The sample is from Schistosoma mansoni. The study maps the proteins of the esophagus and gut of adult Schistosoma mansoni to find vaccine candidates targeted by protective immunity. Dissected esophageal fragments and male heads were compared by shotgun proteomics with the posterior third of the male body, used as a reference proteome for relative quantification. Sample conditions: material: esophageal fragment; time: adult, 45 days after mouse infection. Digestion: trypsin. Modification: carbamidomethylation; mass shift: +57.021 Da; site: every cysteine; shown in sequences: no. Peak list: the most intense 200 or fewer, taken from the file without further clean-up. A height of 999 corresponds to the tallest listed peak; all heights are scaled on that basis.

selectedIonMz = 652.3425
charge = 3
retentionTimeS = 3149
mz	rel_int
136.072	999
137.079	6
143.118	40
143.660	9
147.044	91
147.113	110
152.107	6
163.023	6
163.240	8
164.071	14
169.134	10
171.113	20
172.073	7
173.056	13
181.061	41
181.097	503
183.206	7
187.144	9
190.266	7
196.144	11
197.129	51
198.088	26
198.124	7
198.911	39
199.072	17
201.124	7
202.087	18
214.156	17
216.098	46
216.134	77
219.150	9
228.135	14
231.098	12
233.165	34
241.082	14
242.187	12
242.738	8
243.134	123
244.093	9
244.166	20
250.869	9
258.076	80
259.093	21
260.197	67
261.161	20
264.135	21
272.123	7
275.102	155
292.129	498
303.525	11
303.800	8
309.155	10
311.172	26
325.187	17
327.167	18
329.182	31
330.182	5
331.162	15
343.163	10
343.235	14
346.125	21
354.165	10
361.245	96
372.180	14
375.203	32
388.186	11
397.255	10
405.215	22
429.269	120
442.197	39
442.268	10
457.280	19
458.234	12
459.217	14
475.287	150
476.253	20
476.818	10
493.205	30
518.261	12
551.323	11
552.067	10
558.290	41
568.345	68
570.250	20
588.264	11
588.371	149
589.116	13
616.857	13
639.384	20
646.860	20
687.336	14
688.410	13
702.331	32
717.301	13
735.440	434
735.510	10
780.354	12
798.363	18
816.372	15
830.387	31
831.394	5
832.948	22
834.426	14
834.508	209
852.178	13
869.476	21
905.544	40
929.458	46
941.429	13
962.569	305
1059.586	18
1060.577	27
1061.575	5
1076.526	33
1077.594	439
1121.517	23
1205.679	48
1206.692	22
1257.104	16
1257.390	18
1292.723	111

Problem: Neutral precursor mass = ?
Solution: Taking the proton mass 1.00728 off the m/z and then multiplying by 3 gives 1954.006 Da.

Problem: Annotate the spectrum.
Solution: y1+ +K (147.113), y2+ +L (260.197), y3+ +T (361.245), y4+ +N (475.287), y5+ +L (588.371), y6+ +F (735.440), y7+ +V (834.508), y8+ +A (905.544), y9+ +G (962.569), y10+ +D (1077.594), y11+ +K (1205.679), y12+ +S (1292.723), y12++ (646.860), b2+ +YQ (292.129), b3+ +I (405.215), b10+ (1121.517), y2-H2O+ (242.187), y3-H2O+ (343.235), y4-H2O+ (457.280), y10-H2O+ (1059.586), y10-NH3+ (1060.577), b2-NH3+ (275.102), b3-NH3+ (388.186), a2+ (264.135), internal AV-CO (143.118), internal AV (171.113), internal DG (173.056), internal NT-H2O (198.088), internal SK-H2O (198.124), internal NT (216.098), internal SK (216.134), internal LN (228.135), internal EE-CO (231.098), internal FL-CO (233.165), internal EE-H2O (241.082), internal IE (243.134), internal DGA (244.093), internal EE (259.093), internal FL (261.161), internal LNT-H2O (311.172), internal LNT (329.182), internal SKD (331.162), internal DGAV (343.163), internal EES (346.125), internal FLN (375.203), internal LNTL (442.268), internal FLNT (476.253), y10-NH3+ isotope (1061.575), y11+ isotope (1206.692)

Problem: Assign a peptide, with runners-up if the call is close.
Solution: YQIEESKDGAVFLNTLK (confidence 0.99)

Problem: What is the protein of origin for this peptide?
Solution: non-specific serine/threonine protein kinase (A0A5K4ELN3), residues 261 to 277 (not unique: other genes encoding it, 1).

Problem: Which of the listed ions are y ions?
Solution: y1, y2, y3, y4, y5, y6, y7, y8, y9, y10, y11 and y12.

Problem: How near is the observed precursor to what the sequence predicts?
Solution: The m/z calculates to 652.3422, so the error is +0.5 ppm.